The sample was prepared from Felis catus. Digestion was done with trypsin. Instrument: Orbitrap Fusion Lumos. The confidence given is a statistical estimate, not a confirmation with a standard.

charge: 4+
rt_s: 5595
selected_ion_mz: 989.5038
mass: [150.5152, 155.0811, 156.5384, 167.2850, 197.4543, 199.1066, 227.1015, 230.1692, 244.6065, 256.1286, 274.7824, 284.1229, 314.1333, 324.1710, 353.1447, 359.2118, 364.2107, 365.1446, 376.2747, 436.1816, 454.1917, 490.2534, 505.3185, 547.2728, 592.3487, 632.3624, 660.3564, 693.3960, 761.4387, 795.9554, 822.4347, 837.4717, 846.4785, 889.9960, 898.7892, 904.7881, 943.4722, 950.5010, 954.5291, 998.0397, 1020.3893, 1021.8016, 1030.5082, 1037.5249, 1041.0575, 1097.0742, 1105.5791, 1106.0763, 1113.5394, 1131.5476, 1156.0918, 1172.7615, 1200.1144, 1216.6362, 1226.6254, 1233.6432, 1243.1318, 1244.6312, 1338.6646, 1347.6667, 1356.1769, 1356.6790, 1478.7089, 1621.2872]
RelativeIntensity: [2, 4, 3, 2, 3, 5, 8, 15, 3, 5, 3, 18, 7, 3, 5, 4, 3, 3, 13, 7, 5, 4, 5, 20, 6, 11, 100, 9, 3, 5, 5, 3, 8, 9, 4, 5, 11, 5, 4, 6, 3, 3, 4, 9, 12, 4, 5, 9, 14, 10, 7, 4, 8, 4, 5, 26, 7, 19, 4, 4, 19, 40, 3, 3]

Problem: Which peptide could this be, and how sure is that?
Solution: [TMT6plex]-EMGIPGESTLPESSTESSQSTK[TMT6plex]PVSGAETSEK[TMT6plex] - secure

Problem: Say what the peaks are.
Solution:
* 155.0811 = int(PG)
* 199.1066 = int(PE-CO)
* 227.1015 = int(PE)
* 230.1692 = intact tag
* 284.1229 = int(PGE)
* 314.1333 = int(PES)
* 359.2118 = b(1)
* 376.2747 = y(1)
* 490.2534 = b(2)
* 505.3185 = y(2)
* 547.2728 = b(3)
* 592.3487 = y(3)
* 632.3624 = a(4)
* 660.3564 = b(4)
* 693.3960 = y(4)
* 795.9554 = y(11)++
* 822.4347 = y(5)
* 837.4717 = y(12)-H2O++
* 846.4785 = y(12)++
* 889.9960 = y(13)++
* 943.4722 = b(7)
* 950.5010 = y(7)
* 1030.5082 = b(8)
* 1037.5249 = y(8)
* 1041.0575 = y(16)++
* 1097.0742 = y(17)-NH3++
* 1105.5791 = y(17)++
* 1106.0763 = y(17)++ M+1
* 1113.5394 = b(9)-H2O
* 1131.5476 = b(9)
* 1156.0918 = y(18)++
* 1216.6362 = a(10)
* 1226.6254 = b(10)-H2O
* 1233.6432 = y(10)
* 1243.1318 = y(20)++
* 1244.6312 = b(10)
* 1347.6667 = y(22)-NH3++
* 1356.1769 = y(22)++
* 1356.6790 = y(22)++ M+1

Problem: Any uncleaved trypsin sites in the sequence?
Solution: Zero missed sites.

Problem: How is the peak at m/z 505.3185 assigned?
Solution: The signal at m/z 505.3185 is annotated y(2): the last 2 residues (EK), charge 1+.

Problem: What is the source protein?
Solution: Chloride channel CLIC-like protein 1 (CLCC1, A0ABI7ZH99), residues 473 to 504.

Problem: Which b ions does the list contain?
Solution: b1, b2, b3, b4, b7, b8, b9 and b10.